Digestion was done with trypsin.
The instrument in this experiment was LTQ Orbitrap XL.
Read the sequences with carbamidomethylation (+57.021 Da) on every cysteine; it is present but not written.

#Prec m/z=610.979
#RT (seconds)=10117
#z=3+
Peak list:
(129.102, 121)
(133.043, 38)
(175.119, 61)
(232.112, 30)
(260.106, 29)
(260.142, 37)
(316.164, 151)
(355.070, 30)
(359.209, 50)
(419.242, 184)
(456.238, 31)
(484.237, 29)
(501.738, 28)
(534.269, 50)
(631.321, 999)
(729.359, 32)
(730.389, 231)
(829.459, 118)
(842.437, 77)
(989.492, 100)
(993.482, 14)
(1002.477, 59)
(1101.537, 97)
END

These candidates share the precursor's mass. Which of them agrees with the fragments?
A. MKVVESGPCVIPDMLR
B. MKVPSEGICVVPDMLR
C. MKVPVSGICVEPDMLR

Candidate B: MKVPSEGICVVPDMLR.

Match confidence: fairly high
Peak annotations:
- 133.043: imm. C(cam)
- 175.119: y1
- 232.112: int(CV-28)
- 260.106: int(CV)
- 260.142: b2
- 316.164: y5^2
- 359.209: b3
- 419.242: y3
- 484.237: int(PSEGI)
- 501.738: b9^2
- 534.269: y4
- 631.321: y5
- 729.359: b7
- 730.389: y6
- 829.459: y7
- 842.437: b8
- 989.492: y8
- 1002.477: b9
- 1101.537: b10